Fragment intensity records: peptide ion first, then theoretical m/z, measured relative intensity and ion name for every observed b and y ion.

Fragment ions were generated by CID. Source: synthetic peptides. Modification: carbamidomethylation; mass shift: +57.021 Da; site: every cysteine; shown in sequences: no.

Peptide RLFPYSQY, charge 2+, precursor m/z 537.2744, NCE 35
182.08	31	y1+
257.66	2	b4++
270.19	8	b2+
310.14	9	y2+
339.19	5	b5++
382.71	9	b6++
397.17	13	y3+
417.26	100	b3+
446.74	21	b7++
514.31	10	b4+
560.24	2	y4+
657.29	76	y5+
677.38	42	b5+
764.41	22	b6+
804.36	7	y6+
892.47	83	b7+

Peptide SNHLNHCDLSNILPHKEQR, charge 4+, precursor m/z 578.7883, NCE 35
175.12	4	y1+
202.08	8	b2+
235.11	8	b6+++
303.18	40	y2+
339.14	17	b3+
349.19	17	y5++
352.17	19	b6++
393.51	4	b10+++
397.72	87	y6++
407.89	2	y10+++
431.52	4	b11+++
432.22	30	y3+
445.59	4	y11+++
452.23	13	b4+
454.26	11	y7++
469.21	4	b12+++
489.70	34	b8++
510.80	13	y8++
537.28	49	y13+++
539.26	4	b14+++
546.24	43	b9++
560.32	45	y4+
566.27	98	b5+
567.82	26	y9++
582.96	6	y14+++
589.75	8	b10++
611.34	47	y10++
620.98	40	y15+++
646.78	74	b11++
658.67	74	y16+++
667.88	36	y11++
670.66	32	b17+++
697.37	15	y5+
703.33	94	b6+
704.36	87	y17+++
713.34	4	b18+++
725.39	34	y12++
742.37	2	y18+++
759.86	21	b13++
794.43	100	y6+
805.41	55	y13++
873.94	2	y14++
907.51	8	y7+

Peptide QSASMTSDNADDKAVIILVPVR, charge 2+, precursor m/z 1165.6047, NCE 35
371.24	51	y3+
470.31	38	y4+
505.21	3	b5+
583.39	43	y5+
606.26	3	b6+
676.28	3	b13++
696.48	83	y6+
761.33	2	b15++
761.95	60	y14++
808.31	13	b8+
809.56	75	y7+
817.87	2	b16++
819.46	8	y15++
862.98	19	y16++
874.41	3	b17++
908.63	43	y8+
913.50	30	y17++
922.36	5	b9+
979.02	11	y18++
979.67	59	y9+
980.49	32	b19++
1022.54	24	y19++
1029.01	5	b20++
1058.06	33	y20++
1078.55	3	b21++
1101.58	17	y21++
1107.76	100	y10+
1108.42	84	b11+
1222.79	90	y11+
1223.45	79	b12+
1337.82	24	y12+
1351.54	3	b13+
1408.85	17	y13+
1422.58	5	b14+
1521.65	14	b15+
1522.90	68	y14+
1634.73	13	b16+
1637.92	13	y15+
1724.95	17	y16+
1747.82	5	b17+
1826.00	11	y17+
1860.90	3	b18+
1959.97	13	b19+

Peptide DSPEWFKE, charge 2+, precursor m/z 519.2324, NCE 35
148.06	1	y1+
203.07	5	b2+
276.16	8	y2+
418.20	100	y6++
423.22	8	y3+
429.16	2	b4+
445.71	4	b7++
461.72	3	y7++
609.30	7	y4+
615.24	5	b5+
738.35	2	y5+
762.31	8	b6+
835.40	20	y6+
890.40	9	b7+